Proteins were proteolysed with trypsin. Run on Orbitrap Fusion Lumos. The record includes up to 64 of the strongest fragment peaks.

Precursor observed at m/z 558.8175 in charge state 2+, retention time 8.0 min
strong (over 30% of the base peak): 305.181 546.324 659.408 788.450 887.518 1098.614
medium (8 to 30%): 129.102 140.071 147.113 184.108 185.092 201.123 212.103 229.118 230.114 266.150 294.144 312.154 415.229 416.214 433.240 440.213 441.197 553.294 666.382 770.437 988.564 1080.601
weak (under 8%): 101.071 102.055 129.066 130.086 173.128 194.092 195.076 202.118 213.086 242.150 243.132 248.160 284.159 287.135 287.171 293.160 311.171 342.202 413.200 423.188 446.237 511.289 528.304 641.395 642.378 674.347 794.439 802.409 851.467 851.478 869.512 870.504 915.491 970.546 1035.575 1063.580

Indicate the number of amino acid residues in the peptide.
It has 10 residues.

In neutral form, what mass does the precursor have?
1115.620 Da. Working: subtract the proton mass 1.00728 from the m/z, then multiply by 2.

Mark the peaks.
y1 +K	147.11
y2 +T	248.16
y3 +G	305.18
y4 +Q	433.24
y5 +L	546.32
y6 +L	659.41
y7 +E	788.45
y8 +V	887.52
y9 +T	988.56
b2 +QT	230.11
y1-H2O	129.10
y1-NH3	130.09
y3-H2O	287.17
y4-H2O	415.23
y4-NH3	416.21
y6-H2O	641.40
y6-NH3	642.38
y7-H2O	770.44
y8-H2O	869.51
b2-H2O	212.10
b2-NH3	213.09
b3-H2O	311.17
b3-NH3	312.15
b4-H2O	440.21
b4-NH3	441.20
b5-H2O	553.29
b6-H2O	666.38
b7-H2O	794.44
b8-H2O	851.47
a1	101.07
a2	202.12
int TV-CO	173.13
int TV	201.12
int VE	229.12
int LQ	242.15
int EL	243.13
int QGT	287.14
int VEL	342.20
imm(E)	102.06

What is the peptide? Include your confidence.
QTVELLQGTK
Reliability: very high, 99%

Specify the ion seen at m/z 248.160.
At m/z 248.160: y2, corresponding to the last 2 residues (TK), charge 1+.